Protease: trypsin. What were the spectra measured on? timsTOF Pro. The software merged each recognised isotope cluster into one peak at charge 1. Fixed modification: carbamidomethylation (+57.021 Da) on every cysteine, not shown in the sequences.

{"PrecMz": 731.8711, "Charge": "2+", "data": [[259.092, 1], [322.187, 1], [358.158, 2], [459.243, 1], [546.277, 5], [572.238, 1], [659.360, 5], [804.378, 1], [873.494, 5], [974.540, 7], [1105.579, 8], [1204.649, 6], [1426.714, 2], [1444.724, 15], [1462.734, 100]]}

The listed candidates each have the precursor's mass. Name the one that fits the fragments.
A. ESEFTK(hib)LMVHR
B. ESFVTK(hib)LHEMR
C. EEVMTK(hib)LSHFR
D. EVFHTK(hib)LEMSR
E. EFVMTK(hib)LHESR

C
In terms of matched b and y ions, the counts are 0 for A, 0 for B, 11 for C, 0 for D and 0 for E.

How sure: fairly high
Annotation: b2 (259.09), y2 (322.19), b3 (358.16), y3 (459.24), y4 (546.28), b5-H2O (572.24), y5 (659.36), b6 (804.38), y6 (873.49), y7 (974.54), y8 (1105.58), y9 (1204.65), precursor (1462.73)